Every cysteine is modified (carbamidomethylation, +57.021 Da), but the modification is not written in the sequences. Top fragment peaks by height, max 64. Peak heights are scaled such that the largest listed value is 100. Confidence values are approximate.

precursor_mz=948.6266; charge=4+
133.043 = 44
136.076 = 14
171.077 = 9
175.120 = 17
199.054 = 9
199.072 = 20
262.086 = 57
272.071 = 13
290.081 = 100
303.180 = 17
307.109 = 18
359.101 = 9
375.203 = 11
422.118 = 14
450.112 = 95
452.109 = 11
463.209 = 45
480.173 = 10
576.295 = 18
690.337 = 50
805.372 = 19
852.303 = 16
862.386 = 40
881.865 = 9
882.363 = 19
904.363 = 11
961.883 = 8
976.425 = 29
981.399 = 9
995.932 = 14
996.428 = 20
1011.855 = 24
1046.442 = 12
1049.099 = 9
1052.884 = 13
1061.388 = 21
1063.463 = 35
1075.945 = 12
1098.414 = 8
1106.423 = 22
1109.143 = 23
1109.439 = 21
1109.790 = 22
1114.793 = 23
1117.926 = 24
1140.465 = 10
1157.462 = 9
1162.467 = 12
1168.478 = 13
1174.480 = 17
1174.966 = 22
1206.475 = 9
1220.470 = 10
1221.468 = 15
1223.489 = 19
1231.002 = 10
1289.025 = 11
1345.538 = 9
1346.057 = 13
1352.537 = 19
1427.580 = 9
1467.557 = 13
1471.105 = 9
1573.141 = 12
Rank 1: CECPTGFSYNDLLLVCEDIDECSNGDNLCQR, carrying a calcium ion in place of two protons (+37.947 Da) at an undetermined site
Estimated confidence: 90%
Neutral mass: 3790.477 Da
Fragment ions: 175.12 (y1) | 303.18 (y2) | 463.21 (y3) | 576.30 (y4) | 690.34 (y5) | 805.37 (y6) | 862.39 (y7) | 976.43 (y8) | 1063.46 (y9) | 1223.49 (y10) | 1352.54 (y11) | 1011.86 (y16++) | 1061.39 (y17++) | 1117.93 (y18++) | 1174.48 (y19++) | 1231.00 (y20++) | 1345.54 (y22++) | 290.08 (b2) | 450.11 (b3) | 852.30 (b7) | 1046.44 (y9-NH3) | 1206.48 (y10-NH3) | 1052.88 (y17-NH3++) | 272.07 (b2-H2O) | 133.04 (a1) | 262.09 (a2) | 422.12 (a3) | 480.17 (int SYND) | 136.08 (Imm-Y)

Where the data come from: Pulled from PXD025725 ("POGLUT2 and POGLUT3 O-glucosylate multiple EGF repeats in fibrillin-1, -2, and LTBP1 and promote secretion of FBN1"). The sample was obtained from Homo sapiens. Conditions of this sample: strain: HEK293T; material: recombinant protein purified from conditioned medium; genotype: wild type; protein: FBN2 C-terminal fragment. The proteins were cleaved with trypsin. The peptide ions were fragmented by HCD; the mass spectrometer was Q Exactive.